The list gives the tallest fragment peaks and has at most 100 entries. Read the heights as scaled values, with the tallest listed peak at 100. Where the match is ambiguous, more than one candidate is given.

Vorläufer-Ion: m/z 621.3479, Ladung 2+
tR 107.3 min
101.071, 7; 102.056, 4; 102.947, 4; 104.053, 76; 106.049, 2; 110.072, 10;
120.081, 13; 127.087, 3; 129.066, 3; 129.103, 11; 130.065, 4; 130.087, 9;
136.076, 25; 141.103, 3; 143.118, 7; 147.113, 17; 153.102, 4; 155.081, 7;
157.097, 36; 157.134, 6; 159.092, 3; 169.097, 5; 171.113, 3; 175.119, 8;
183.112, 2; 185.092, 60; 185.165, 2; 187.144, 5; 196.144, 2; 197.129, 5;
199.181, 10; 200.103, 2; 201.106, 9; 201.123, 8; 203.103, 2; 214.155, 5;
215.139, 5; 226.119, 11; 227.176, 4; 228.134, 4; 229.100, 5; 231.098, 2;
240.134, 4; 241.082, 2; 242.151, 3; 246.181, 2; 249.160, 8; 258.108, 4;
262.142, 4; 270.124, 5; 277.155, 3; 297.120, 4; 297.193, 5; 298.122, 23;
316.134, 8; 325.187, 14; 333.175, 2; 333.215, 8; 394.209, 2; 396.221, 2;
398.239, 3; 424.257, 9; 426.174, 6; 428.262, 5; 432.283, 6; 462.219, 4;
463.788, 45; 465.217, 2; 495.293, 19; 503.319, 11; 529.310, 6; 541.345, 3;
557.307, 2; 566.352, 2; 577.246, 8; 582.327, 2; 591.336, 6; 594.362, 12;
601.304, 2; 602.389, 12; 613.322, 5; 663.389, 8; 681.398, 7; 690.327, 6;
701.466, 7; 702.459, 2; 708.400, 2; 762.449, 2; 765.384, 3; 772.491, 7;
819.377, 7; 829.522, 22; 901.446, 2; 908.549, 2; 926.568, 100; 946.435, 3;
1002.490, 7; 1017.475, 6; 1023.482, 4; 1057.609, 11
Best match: SPMPGAVVAVSVK
Probability correct: 99%
Chemical formula: C55H96N14O16S
Monoisotopic mass: 1240.6849 Da
Precursor error: -3.0 ppm
Matched intensity: 65%
Protein match: Propionyl-CoA carboxylase alpha chain, mitochondrial (PCCA, A0A8V0XS41)
Location: 649-661
Protein's organism: Gallus gallus
Precursor neutral mass: 1240.681 Da
Annotated peaks: {"y1": 147.113, "y2": 246.181, "y3": 333.215, "y4": 432.283, "y5": 503.319, "y6": 602.389, "y7": 701.466, "y8": 772.491, "y9": 829.522, "y10": 926.568, "y10++": 463.788, "y11": 1057.609, "y11++": 529.310, "b2": 185.092, "b3": 316.134, "y1-H2O": 129.103, "y1-NH3": 130.087, "y10-H2O": 908.549, "b3-H2O": 298.122, "a2": 157.097, "internal GA-CO": 101.071, "internal PG-CO": 127.087, "internal GA": 129.066, "internal AV-CO": 143.118, "internal PG": 155.081, "internal AV": 171.113, "internal PM-CO": 201.106, "internal PGA": 226.119, "internal GAV": 228.134, "internal PM": 229.100, "internal PGAV": 325.187, "internal PGAVV": 424.257, "internal PGAVVA": 495.293, "imm M": 104.053}

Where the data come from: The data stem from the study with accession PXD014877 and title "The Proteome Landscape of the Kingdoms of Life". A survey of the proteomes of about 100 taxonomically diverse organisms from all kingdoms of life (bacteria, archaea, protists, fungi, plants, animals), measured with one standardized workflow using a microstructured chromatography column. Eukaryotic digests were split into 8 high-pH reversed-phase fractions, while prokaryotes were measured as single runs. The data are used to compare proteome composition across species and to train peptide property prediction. The sample: organism: Gallus gallus; fraction: high-pH fraction 7. Proteins were proteolysed with trypsin. Instrument used: Q Exactive. Fragmentation used: HCD.